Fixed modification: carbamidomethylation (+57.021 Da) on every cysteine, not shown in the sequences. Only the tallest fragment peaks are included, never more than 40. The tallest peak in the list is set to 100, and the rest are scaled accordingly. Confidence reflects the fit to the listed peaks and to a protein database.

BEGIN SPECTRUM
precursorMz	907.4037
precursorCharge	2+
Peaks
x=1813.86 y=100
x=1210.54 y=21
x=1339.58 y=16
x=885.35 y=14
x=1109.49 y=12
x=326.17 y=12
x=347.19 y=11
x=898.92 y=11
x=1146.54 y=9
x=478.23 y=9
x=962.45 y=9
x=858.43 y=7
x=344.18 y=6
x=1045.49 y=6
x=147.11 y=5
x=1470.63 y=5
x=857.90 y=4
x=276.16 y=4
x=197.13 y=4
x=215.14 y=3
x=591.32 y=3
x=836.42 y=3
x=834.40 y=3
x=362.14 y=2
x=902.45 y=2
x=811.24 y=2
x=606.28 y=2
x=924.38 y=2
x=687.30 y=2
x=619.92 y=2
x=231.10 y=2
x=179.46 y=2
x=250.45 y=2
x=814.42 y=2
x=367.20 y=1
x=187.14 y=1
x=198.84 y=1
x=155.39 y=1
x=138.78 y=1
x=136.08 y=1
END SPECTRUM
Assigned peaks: 1210.54 = y10 | 1339.58 = y11 | 1109.49 = y9 | 326.17 = b3-H2O | 347.19 = y3 | 1146.54 = y10-CH4SO | 478.23 = y4 | 962.45 = y8 | 344.18 = b3 | 1045.49 = y9-CH4SO | 147.11 = y1 | 1470.63 = y12 | 276.16 = y2 | 197.13 = b2-H2O | 215.14 = b2 | 591.32 = y5 | 834.40 = y7 | 362.14 = internal TEM | 687.30 = b6-H2O | 231.10 = internal TE | 187.14 = a2
Shortlist: {"LTEMETM[Oxidation]QS[Formyl]QLMAEK": "90%"}
Modified residues: oxidation on M7 and formylation on S9
Molecular formula: C73H124N18O29S3
Explained intensity: 47%
Source protein: Myosin-9 (Myh9, Q8VDD5)
Taxon: Mus musculus
Residues the ladder does not order: L1-T2, S9-Q10

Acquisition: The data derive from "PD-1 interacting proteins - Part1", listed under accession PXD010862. Organism(s): Mus musculus. Sample conditions: material: CD4+ effector T cells; extract: Strep-Tactin affinity purification of PD-1 complexes. Protease used: trypsin. Acquisition instrument: Orbitrap Fusion Lumos. Multiply charged fragments may be listed at their singly charged m/z, since the data were charge-deconvoluted.